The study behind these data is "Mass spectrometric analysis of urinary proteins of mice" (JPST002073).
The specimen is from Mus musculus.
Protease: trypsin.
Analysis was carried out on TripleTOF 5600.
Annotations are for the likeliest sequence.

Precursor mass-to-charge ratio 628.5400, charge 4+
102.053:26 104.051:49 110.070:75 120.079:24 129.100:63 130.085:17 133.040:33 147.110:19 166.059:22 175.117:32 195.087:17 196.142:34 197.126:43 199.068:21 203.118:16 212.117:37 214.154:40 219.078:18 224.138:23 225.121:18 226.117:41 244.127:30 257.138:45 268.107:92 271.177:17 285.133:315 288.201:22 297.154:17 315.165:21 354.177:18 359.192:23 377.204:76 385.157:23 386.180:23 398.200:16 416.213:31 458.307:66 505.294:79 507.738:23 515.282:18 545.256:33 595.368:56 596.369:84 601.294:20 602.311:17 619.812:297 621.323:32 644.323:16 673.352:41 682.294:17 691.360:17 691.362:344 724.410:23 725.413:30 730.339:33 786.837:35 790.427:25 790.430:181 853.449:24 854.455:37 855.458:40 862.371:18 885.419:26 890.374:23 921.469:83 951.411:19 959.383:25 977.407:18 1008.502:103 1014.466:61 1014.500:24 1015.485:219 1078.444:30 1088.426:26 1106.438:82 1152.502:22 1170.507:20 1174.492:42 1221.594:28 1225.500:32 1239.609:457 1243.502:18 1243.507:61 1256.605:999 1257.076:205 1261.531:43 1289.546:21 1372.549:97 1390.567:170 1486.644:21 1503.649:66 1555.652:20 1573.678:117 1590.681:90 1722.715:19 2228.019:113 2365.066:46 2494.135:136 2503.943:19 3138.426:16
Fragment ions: {"y1 +K": 147.110, "y3 +TE": 377.204, "y4 +K": 505.294, "y6 +AD": 691.362, "y7 +V": 790.430, "y8 +M": 921.469, "y9 +S": 1008.502, "b2 +FH": 285.133, "b3 +T": 386.180, "b7": 885.419, "b8 +E": 1014.466, "b8++": 507.738, "b9 +C[+57.0215]": 1174.492, "b10 +S": 1261.531, "b11 +E": 1390.567, "b12 +L": 1503.649, "b13 +S": 1590.681, "b20": 2365.066, "y1-H2O": 129.100, "y1-NH3": 130.085, "y3-H2O": 359.192, "y5-H2O": 602.311, "y6-H2O": 673.352, "b10-H2O": 1243.507, "b11-H2O": 1372.549, "b12-NH3": 1486.644, "b13-NH3": 1573.678, "b13-H2O++": 786.837, "a2": 257.138, "int ADK": 315.165, "int ADKT": 416.213, "immonium M": 104.051, "immonium H": 110.070, "immonium F": 120.079}
Hits:
#1 FHTVRDEEC[+57.0215]SELSMVADKTEK - 99%
PTMs: carbamidomethylation on C9
Chemical formula: C104H167N29O39S2
Monoisotopic mass: 2510.1417 Da
Matched intensity: 38%
Backbone bonds with an ion: 14 of 20
Neutral mass: 2510.131 Da